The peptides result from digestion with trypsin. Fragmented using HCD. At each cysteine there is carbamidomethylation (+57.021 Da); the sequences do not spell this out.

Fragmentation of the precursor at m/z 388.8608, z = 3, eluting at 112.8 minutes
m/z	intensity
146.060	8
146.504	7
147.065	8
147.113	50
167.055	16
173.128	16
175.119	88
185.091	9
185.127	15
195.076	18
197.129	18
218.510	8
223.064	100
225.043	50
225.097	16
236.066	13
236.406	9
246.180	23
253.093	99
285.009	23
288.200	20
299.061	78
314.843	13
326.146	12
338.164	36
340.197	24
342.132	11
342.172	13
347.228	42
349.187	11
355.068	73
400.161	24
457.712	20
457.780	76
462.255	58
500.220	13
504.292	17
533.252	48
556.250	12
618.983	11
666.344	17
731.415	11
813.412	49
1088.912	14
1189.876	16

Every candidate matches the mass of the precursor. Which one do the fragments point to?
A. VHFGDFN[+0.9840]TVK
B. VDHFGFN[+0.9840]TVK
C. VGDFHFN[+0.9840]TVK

Answer: B
b and y ion matches: 6 for A, 8 for B and 6 for C.

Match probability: 99%
Peak assignments: 462.255 is y4, 147.113 is y1, 813.412 is y7, 533.252 is y9^2+, 347.228 is y3, 400.161 is DHF internal, 246.180 is y2, 666.344 is y6, 556.250 is b5